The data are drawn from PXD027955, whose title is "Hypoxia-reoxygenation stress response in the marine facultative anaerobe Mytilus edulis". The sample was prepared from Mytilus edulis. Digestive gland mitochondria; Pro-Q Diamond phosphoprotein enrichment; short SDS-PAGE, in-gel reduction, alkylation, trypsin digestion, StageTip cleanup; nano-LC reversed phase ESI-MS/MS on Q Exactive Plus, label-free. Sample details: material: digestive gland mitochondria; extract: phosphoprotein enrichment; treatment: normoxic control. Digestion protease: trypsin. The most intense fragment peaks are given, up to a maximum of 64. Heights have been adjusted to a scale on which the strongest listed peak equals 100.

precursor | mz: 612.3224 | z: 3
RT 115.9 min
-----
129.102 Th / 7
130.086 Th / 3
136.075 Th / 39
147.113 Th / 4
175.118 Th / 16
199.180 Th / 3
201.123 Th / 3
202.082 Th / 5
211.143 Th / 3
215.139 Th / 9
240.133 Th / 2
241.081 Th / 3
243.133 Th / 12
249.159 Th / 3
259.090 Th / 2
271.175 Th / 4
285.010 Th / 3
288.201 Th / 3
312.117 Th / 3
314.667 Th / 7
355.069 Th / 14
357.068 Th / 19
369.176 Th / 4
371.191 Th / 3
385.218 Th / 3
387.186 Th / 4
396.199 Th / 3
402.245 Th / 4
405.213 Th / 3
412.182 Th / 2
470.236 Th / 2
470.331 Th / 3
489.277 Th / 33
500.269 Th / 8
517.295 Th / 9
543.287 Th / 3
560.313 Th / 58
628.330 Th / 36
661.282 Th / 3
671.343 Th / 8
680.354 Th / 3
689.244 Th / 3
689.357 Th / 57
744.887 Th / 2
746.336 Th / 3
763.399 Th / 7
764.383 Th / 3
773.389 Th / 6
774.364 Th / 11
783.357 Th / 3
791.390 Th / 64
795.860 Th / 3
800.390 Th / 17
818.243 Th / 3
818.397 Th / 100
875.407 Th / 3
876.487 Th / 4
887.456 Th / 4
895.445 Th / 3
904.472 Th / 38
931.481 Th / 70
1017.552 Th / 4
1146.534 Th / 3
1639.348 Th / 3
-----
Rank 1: KEELQYIIEEASNLR (0.99)
Theoretical neutral mass: 1833.9472 Da | Bond coverage: 12 of 14 | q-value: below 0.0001 | Species: Mytilus edulis | Measured neutral mass: 1833.945 Da
Assigned peaks:
Imm-Y 136.075
y1 175.118
int. SN 202.082
int. EL-CO 215.139
b2-H2O 240.133
int. EE-H2O 241.081
int. EL 243.133
int. EE 259.090
y2-NH3 271.175
y2 288.201
b5²⁺ 314.667
b3-H2O 369.176
int. ELQ 371.191
y3-NH3 385.218
b3 387.186
b6²⁺ 396.199
y3 402.245
int. LQY 405.213
y4 489.277
b4 500.269
y5-NH3 543.287
y5 560.313
b5 628.330
y6-H2O 671.343
y6 689.357
a6 763.399
b6-NH3 774.364
b6 791.390
y7-H2O 800.390
y7 818.397
b7 904.472
y8 931.481
b8 1017.552